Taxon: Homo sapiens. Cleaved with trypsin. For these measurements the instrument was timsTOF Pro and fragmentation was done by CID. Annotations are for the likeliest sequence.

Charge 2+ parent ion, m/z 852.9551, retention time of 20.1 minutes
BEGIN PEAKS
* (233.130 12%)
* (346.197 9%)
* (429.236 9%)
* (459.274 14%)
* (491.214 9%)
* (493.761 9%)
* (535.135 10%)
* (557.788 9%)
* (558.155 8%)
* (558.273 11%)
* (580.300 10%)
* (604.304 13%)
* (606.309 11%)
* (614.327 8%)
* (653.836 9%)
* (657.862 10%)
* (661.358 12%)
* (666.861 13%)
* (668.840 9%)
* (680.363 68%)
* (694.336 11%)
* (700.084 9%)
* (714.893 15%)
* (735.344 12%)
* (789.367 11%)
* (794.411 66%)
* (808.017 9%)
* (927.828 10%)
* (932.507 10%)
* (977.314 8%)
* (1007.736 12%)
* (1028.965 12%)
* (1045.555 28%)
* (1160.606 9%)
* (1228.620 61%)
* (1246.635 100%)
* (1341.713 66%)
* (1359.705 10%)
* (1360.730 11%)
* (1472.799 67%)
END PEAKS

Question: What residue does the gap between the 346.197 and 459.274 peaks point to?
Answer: The observed gap, 113.077, agrees with the residue mass of leucine or isoleucine (L/I), 113.084.

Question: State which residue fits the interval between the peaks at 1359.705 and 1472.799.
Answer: The spacing comes out at 113.094. That corresponds to leucine or isoleucine (L/I), residue mass 113.084.

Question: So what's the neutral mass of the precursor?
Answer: 1703.896 Da [(m/z − 1.00728) × 2].

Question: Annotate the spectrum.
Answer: 346.197 y3 | 459.274 y4 | 491.214 b4 | 604.304 b5 | 1045.555 b9 | 580.300 b10^2 | 1246.635 b11 | 1359.705 b12 | 680.363 b12^2 | 1472.799 b13 | 794.411 b14^2 | 1228.620 b11-H2O | 1341.713 b12-H2O | 233.130 a2 | 429.236 internal-SIID

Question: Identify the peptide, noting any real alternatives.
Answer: M[Oxidation]LTELEKALNSIIDV
Reliability: 99%
Close rivals: none

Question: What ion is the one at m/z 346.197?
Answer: That peak, m/z 346.197, is y3: the last 3 residues (IDV), charge 1+.